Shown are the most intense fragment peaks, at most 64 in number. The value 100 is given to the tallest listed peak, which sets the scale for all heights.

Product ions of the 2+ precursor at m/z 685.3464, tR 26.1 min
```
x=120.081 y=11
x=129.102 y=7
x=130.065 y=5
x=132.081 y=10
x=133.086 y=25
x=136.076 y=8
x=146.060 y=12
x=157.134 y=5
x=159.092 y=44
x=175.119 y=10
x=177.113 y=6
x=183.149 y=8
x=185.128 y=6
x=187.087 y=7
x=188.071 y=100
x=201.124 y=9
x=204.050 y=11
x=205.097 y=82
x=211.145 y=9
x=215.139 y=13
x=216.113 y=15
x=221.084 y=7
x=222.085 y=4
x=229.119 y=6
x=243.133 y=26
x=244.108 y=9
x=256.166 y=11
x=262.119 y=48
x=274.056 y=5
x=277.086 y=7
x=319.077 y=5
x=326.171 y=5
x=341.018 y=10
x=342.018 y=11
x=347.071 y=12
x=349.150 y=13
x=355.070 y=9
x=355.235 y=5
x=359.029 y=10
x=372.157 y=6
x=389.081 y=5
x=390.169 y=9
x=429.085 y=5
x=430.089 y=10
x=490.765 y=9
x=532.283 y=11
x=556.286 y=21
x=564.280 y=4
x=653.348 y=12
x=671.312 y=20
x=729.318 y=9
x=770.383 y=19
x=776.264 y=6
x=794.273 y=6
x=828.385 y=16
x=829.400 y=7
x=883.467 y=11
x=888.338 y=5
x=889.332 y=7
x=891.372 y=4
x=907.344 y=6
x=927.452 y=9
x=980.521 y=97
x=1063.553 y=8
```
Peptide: LEM[+15.9949]PLVDFFSR
P(correct): 99%
Lower-ranked matches: none
Modified residues: oxidation on M3; Molecular formula: C63H96N14O18S; Matched intensity: 31%; Residues the ladder does not order: L1-E2, F8-S10
Fragment matches: 120.081 imm(F), 175.119 y1, 215.139 a2, 243.133 b2, 326.171 b3-CH4SO, 372.157 b3-H2O, 390.169 b3, 490.765 y8 2+, 532.283 y9-CH4SO 2+, 556.286 y4, 564.280 y9 2+, 653.348 precursor-CH4SO 2+, 671.312 y5, 770.383 y6, 883.467 y7, 980.521 y8, 1063.553 y9-CH4SO

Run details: Enzyme: trypsin. The measurements used Q Exactive HF as the mass spectrometer and HCD for fragmentation.